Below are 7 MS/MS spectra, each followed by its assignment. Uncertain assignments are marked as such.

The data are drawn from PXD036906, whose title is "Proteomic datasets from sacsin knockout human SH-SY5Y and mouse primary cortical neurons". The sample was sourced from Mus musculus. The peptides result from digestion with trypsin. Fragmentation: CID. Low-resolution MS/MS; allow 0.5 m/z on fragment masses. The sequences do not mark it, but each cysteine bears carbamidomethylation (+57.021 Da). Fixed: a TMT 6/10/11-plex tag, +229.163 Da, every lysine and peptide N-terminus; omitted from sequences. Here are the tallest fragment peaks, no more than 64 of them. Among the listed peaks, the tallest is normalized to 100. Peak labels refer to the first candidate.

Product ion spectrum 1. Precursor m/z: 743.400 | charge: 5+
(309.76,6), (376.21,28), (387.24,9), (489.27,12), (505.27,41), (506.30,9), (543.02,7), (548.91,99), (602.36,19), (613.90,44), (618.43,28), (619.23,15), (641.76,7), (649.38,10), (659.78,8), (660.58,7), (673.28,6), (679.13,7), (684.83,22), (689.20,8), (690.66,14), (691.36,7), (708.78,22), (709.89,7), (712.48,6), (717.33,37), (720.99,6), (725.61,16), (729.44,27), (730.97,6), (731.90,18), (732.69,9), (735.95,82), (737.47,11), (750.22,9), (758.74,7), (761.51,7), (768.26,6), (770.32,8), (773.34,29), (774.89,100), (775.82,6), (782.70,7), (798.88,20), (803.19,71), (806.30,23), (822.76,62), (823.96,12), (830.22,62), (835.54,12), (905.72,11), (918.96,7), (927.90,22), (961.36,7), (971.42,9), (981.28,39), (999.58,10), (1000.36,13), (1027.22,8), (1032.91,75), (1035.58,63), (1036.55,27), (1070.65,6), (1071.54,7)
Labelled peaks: 309.76 = y(3)(2+), 376.21 = y(1), 505.27 = y(2), 506.30 = y(2) 13C, 613.90 = b(9)(2+), 618.43 = y(3), 619.23 = y(3) 13C, 659.78 = y(7)(2+), 717.33 = y(4), 773.34 = b(5), 798.88 = b(13)(2+), 806.30 = y(17)(3+), 905.72 = y(20)(3+), 927.90 = b(15)(2+), 971.42 = b(16)(2+) or a(7), 999.58 = b(7) or b(23)(3+), 1032.91 = b(24)(3+), 1035.58 = b(17)(2+)
Ranking:
- EAELTPENIAAAREESEPEVKEDVIEK (confidence 99%)

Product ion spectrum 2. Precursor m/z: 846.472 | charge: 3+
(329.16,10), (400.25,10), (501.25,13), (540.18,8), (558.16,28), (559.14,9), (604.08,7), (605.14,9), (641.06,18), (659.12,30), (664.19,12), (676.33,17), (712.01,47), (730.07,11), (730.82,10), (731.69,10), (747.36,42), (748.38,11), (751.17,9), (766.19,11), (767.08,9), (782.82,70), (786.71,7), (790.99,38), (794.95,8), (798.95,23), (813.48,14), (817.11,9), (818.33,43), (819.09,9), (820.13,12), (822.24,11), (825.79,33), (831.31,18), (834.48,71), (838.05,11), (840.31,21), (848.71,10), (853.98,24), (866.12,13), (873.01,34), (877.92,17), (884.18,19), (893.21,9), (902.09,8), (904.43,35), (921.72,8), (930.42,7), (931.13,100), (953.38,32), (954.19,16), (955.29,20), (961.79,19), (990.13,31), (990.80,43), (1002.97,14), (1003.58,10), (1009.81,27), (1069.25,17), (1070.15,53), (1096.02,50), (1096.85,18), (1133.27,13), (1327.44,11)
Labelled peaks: 329.16 = y(3), 400.25 = y(4), 501.25 = y(5), 540.18 = y(6)-H2O, 558.16 = y(6), 559.14 = y(6) 13C, 659.12 = y(7), 676.33 = b(14)(2+), 712.01 = b(15)(2+), 730.07 = y(8), 747.36 = b(16)(2+), 782.82 = b(17)(2+), 818.33 = b(18)(2+), 831.31 = y(9), 840.31 = p-H2O(3+), 853.98 = b(19)(2+), 877.92 = y(22)(2+), 902.09 = y(10), 904.43 = b(20)(2+), 931.13 = b(21)-H2O(2+), 955.29 = y(11)-H2O, 990.80 = b(22)(2+), 1096.02 = b(25)-H2O(2+)
Ranking:
- LLQGAAAAAAAAAAAAAAATATGTAGPR (confidence 90%)

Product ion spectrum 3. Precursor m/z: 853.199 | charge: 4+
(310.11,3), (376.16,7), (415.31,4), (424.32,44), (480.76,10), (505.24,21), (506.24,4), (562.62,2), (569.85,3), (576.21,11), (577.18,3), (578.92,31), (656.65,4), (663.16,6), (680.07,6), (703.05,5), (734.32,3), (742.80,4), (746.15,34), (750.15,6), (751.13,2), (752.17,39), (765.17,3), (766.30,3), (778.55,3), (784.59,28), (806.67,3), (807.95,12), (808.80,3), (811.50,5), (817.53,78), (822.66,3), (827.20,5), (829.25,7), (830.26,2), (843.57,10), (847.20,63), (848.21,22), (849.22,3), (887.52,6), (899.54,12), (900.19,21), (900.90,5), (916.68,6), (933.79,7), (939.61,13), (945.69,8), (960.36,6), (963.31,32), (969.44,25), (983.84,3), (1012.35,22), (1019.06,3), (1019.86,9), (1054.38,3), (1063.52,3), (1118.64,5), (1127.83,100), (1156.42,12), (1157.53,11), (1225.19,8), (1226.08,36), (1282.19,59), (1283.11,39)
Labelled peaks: 376.16 = y(1), 424.32 = y(6)(2+), 480.76 = y(7)(2+), 505.24 = y(2), 506.24 = y(2) 13C, 562.62 = b(8)(2+), 576.21 = y(3), 577.18 = y(3) 13C, 578.92 = y(9)(2+), 663.16 = y(4), 734.32 = b(11)(2+), 750.15 = y(5), 751.13 = y(5) 13C, 752.17 = b(19)(3+), 784.59 = b(20)(3+) or b(21)-H3PO4(3+), 807.95 = b(12)(2+), 817.53 = b(21)(3+), 829.25 = y(6)-H2O, 843.57 = b(13)(2+), 847.20 = y(6), 848.21 = y(6) 13C, 899.54 = b(15)-H3PO4(2+), 900.19 = b(14)(2+), 960.36 = y(7), 969.44 = b(26)(3+), 983.84 = b(16)(2+), 1012.35 = b(27)(3+), 1127.83 = b(19)(2+), 1156.42 = y(9), 1157.53 = y(9) 13C, 1226.08 = b(21)(2+), 1282.19 = b(22)(2+)
Ranking:
- RRGSGS(ph)VDETLFALPAASEPVIPSSAEK (confidence 40%)
- RRGSGSVDET(ph)LFALPAASEPVIPSSAEK (confidence 35%)
- RRGS(ph)GSVDETLFALPAASEPVIPSSAEK (confidence 20%)

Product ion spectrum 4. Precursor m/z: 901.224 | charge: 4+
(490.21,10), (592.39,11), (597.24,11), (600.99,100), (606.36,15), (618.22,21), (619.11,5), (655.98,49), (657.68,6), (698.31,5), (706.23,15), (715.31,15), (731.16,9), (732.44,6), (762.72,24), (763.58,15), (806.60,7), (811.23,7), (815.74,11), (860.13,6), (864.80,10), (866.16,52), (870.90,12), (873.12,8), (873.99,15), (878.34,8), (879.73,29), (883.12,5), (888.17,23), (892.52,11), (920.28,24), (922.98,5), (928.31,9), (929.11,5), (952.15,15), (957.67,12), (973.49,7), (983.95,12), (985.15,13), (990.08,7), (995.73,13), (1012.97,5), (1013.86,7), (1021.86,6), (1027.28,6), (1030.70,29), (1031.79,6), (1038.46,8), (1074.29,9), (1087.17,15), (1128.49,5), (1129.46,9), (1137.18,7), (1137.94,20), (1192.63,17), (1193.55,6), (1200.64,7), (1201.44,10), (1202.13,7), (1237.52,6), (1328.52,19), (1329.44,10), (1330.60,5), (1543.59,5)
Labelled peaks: 490.21 = y(2), 600.99 = y(8)(2+), 618.22 = y(3), 619.11 = y(3) 13C, 698.31 = b(5), 715.31 = y(10)(2+) or b(12)(2+), 878.34 = y(5), 879.73 = b(15)(2+), 920.28 = b(16)-H2O(2+), 922.98 = y(14)(2+), 973.49 = y(15)(2+), 1030.70 = y(16)(2+), 1087.17 = y(17)(2+) or b(19)(2+), 1137.94 = y(18)(2+), 1192.63 = b(21)-H2O(2+), 1200.64 = y(8), 1237.52 = y(20)(2+)
Ranking:
- GNPSLLSETTVTINTVDSNDNPPQFLQNK (confidence 99%)

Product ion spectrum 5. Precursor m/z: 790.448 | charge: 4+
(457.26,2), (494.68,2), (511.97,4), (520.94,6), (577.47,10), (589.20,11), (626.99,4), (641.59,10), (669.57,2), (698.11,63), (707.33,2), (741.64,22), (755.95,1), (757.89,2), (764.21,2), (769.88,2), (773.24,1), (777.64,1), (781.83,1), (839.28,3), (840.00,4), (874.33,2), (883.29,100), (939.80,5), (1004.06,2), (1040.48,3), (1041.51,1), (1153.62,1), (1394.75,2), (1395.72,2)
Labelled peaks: 457.26 = b(2), 494.68 = y(13)(3+), 520.94 = b(8)(2+), 577.47 = b(9)(2+), 589.20 = y(16)(3+), 626.99 = y(17)(3+), 641.59 = b(10)(2+), 698.11 = b(11)(2+), 741.64 = y(13)(2+), 839.28 = b(14)(2+), 883.29 = y(16)(2+), 939.80 = y(17)(2+), 1040.48 = b(8), 1041.51 = b(8) 13C, 1153.62 = b(9), 1394.75 = b(11), 1395.72 = b(11) 13C
Ranking:
- VQPGENSVLQLPDAPPAAPAPPPKPGR (confidence 60%)

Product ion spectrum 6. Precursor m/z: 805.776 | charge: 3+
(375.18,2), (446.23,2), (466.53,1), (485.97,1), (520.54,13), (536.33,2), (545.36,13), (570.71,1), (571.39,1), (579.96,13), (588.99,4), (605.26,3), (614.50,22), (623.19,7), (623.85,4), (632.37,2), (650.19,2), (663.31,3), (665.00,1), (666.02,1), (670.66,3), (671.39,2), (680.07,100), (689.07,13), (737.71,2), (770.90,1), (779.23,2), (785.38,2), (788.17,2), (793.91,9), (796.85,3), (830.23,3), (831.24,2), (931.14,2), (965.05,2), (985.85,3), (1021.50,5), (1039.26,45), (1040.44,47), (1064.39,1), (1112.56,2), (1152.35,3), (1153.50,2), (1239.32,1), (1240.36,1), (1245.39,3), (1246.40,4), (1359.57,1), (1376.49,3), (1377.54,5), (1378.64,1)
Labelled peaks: 520.54 = y(9)(2+), 545.36 = b(8)(2+), 623.19 = b(10)-H2O(2+), 650.19 = y(6), 680.07 = b(11)-H2O(2+), 689.07 = b(11)(2+), 830.23 = b(5), 831.24 = b(5) 13C, 1039.26 = y(9), 1152.35 = y(10), 1153.50 = y(10) 13C, 1245.39 = b(10)-H2O, 1246.40 = b(10)-NH3, 1376.49 = b(11)
Ranking:
- LLQFVTGTSSIPYEGFASLR (confidence 90%)

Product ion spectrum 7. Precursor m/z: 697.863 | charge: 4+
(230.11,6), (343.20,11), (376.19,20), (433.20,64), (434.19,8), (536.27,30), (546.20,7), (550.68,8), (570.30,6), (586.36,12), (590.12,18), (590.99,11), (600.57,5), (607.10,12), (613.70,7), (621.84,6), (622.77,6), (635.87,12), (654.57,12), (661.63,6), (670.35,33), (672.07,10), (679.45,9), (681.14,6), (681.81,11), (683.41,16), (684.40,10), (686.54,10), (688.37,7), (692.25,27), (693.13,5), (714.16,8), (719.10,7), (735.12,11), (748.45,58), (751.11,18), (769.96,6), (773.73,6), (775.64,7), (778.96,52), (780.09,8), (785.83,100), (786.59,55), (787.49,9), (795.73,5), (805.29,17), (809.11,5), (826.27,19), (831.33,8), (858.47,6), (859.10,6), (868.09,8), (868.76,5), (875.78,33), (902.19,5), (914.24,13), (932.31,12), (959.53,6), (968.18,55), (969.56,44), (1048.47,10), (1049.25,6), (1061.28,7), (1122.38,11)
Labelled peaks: 376.19 = y(1), 433.20 = y(2), 434.19 = y(2) 13C, 586.36 = b(8)(2+), 681.81 = y(11)(2+), 959.53 = a(6), 969.56 = b(6)-H2O, 1048.47 = b(18)(2+), 1122.38 = b(19)(2+)
Ranking:
- AFDYFNLAANAGNSHAMAFLGK (confidence 90%)